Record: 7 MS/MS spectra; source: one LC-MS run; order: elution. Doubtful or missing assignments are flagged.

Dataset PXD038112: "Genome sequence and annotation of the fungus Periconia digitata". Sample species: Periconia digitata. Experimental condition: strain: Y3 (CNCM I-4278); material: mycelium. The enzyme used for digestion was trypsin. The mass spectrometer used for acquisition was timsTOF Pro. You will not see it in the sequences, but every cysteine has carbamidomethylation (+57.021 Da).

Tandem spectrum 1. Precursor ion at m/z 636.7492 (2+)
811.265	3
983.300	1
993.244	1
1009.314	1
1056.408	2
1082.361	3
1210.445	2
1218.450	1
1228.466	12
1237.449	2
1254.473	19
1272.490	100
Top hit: SELNEANDTVK plus an iron(III) ion in place of three protons (+52.911 Da), site not determined
ID confidence: 40%
Observed mass: 1271.484 Da
Explained peaks: 811.27 -> y7-H2O; 1009.31 -> b9-H2O; 1056.41 -> y9; 1272.49 -> p

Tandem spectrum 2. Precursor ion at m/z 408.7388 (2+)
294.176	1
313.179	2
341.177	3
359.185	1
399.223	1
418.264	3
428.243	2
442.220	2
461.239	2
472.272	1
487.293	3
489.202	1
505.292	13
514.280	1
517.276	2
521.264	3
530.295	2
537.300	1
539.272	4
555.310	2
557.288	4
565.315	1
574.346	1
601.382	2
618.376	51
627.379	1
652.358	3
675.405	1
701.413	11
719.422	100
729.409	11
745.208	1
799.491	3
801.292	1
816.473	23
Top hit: PTISGTIK
ID confidence: 99%
Calculated mass: 815.4753 Da | Precursor mass error: -15.0 ppm | Backbone bonds with an ion: 5 of 7 | Observed mass: 815.463 Da
Explained peaks: 294.18 -> b3-H2O; 399.22 -> b4; 418.26 -> y4; 505.29 -> y5; 539.27 -> b6-H2O; 557.29 -> b6; 618.38 -> y6; 652.36 -> b7-H2O; 701.41 -> y7-H2O; 719.42 -> y7; 816.47 -> p

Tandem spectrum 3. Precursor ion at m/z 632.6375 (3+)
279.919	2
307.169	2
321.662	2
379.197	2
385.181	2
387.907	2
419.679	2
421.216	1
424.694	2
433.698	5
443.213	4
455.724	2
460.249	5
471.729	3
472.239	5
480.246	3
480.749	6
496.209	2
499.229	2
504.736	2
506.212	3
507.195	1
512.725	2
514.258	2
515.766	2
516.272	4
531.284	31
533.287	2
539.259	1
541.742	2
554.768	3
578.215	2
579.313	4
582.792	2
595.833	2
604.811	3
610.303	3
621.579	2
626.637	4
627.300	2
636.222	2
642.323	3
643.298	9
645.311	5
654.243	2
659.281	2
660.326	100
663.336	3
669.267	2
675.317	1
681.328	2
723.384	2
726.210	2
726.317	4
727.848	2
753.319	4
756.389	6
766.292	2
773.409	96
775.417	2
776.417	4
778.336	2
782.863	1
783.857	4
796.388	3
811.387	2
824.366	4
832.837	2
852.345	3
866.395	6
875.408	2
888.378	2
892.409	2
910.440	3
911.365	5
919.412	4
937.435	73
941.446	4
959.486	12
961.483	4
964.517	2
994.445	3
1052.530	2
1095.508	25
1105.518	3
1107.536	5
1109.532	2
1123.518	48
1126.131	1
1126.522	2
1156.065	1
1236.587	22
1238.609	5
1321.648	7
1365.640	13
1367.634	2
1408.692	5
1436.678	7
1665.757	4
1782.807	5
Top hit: IVQHTN[Deamidated]GDAWLEAQGQK
ID confidence: 98%
Calculated mass: 1894.9173 Da | Precursor mass error: -14.1 ppm | Backbone bonds with an ion: 11 of 16 | Observed mass: 1894.891 Da
Explained peaks: 321.66 -> y6-H2O^2; 385.18 -> internal AQGQ; 424.69 -> b8-H2O^2; 433.70 -> b8^2; 443.21 -> y4-NH3; 460.25 -> y4; 471.73 -> y8-NH3^2; 480.25 -> y8^2; 514.26 -> y5-NH3; 515.77 -> y9^2; 531.28 -> y5; 579.31 -> b5; 626.64 -> p-H2O^3; 642.32 -> y6-H2O; 643.30 -> y6-NH3; 660.33 -> y6; 756.39 -> y7-NH3; 773.41 -> y7; 782.86 -> b14^2; 811.39 -> b15^2; 866.40 -> b8; 875.41 -> b16^2; 919.41 -> b9-H2O; 937.44 -> b9; 959.49 -> y8; 1095.51 -> a10; 1105.52 -> b10-H2O; 1123.52 -> b10; 1236.59 -> b11; 1365.64 -> b12; 1436.68 -> b13; 1665.76 -> y15-H2O; 1782.81 -> y16

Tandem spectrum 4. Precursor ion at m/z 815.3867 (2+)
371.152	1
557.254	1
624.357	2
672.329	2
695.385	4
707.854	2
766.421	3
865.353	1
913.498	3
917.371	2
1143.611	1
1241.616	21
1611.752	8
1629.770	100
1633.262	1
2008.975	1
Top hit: TDATPACFAAHVNVR
ID confidence: 90%
Calculated mass: 1628.7729 Da | Precursor mass error: -8.6 ppm | Backbone bonds with an ion: 6 of 14 | Observed mass: 1628.759 Da | Cleavage: one end was not made by the enzyme
Explained peaks: 371.15 -> b4-H2O; 557.25 -> b6; 624.36 -> y5; 695.39 -> y6; 766.42 -> y7; 913.50 -> y8; 917.37 -> b9-H2O; 1241.62 -> y11; 1629.77 -> p

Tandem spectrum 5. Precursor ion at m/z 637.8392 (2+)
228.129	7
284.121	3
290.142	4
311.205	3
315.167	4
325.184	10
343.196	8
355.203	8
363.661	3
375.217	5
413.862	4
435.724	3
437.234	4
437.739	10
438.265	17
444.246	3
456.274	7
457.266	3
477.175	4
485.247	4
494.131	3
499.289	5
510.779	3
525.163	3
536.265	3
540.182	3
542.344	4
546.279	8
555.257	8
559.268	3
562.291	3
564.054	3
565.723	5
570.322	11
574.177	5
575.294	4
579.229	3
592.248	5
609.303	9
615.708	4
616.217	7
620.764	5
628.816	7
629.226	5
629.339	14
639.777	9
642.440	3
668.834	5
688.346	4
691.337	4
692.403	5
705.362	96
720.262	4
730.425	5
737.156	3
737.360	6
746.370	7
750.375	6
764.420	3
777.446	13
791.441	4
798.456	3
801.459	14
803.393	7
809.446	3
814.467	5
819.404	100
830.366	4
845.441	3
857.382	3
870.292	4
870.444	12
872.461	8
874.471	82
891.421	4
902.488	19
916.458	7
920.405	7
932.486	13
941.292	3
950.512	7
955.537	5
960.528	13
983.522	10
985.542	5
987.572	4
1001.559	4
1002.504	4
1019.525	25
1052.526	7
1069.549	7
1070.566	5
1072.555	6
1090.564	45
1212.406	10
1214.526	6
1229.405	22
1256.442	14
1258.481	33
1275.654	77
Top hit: AIASINPAAYQR
ID confidence: 99%
Calculated mass: 1273.6779 Da | Precursor mass error: -11.0 ppm | Backbone bonds with an ion: 6 of 11 | Observed mass: 1273.664 Da | Cleavage: one end was not made by the enzyme
Explained peaks: 315.17 -> internal SIN; 325.18 -> b4-H2O; 343.20 -> b4; 438.27 -> b5-H2O; 456.27 -> b5; 570.32 -> b6; 629.34 -> p-NH3^2; 688.35 -> y6-NH3; 705.36 -> y6; 791.44 -> b9-H2O; 809.45 -> b9; 819.40 -> y7; 932.49 -> y8; 1002.50 -> y9-NH3; 1019.53 -> y9; 1072.56 -> y10-H2O; 1090.56 -> y10

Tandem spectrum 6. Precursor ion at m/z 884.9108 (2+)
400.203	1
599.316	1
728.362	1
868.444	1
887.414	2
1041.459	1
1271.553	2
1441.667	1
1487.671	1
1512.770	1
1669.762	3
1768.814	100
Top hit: VPMAVTESASLYDEEK
ID confidence: 90%
Calculated mass: 1767.8237 Da | Precursor mass error: -9.4 ppm | Backbone bonds with an ion: 5 of 15 | Observed mass: 1767.807 Da | Cleavage: one end was not made by the enzyme
Explained peaks: 599.32 -> b6; 728.36 -> b7; 1041.46 -> y9; 1271.55 -> y11; 1441.67 -> y13; 1669.76 -> y15; 1768.81 -> p

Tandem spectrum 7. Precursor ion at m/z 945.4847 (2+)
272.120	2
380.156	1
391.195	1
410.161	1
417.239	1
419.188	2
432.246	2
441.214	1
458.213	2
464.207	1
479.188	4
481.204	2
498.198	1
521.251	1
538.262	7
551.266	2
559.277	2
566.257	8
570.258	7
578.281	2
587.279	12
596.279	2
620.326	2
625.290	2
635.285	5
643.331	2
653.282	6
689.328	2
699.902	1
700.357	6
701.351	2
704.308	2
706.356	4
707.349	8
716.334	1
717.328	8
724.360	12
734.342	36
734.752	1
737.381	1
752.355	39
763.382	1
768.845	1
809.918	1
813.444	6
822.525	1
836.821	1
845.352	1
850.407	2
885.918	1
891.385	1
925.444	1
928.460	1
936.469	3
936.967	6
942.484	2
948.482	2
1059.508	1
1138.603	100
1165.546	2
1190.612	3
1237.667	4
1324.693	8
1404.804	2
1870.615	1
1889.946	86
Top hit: GVDFFSVPVELGPNGVEK
ID confidence: 99%
Calculated mass: 1888.9571 Da | Precursor mass error: -1.2 ppm | Backbone bonds with an ion: 10 of 17 | Observed mass: 1888.955 Da | Cleavage: one end was not made by the enzyme
Explained peaks: 272.12 -> b3; 391.20 -> a4; 419.19 -> b4; 432.25 -> y4; 538.26 -> a5; 566.26 -> b5; 625.29 -> a6; 635.29 -> b6-H2O; 643.33 -> y6; 653.28 -> b6; 700.36 -> y7; 724.36 -> a7; 734.34 -> b7-H2O; 752.36 -> b7; 809.92 -> y15^2; 813.44 -> y8; 925.44 -> y9-NH3; 936.47 -> p-H2O^2; 936.97 -> p-NH3^2; 942.48 -> y9; 948.48 -> b9; 1059.51 -> b10-H2O; 1138.60 -> y11; 1190.61 -> b11; 1237.67 -> y12; 1324.69 -> y13; 1889.95 -> p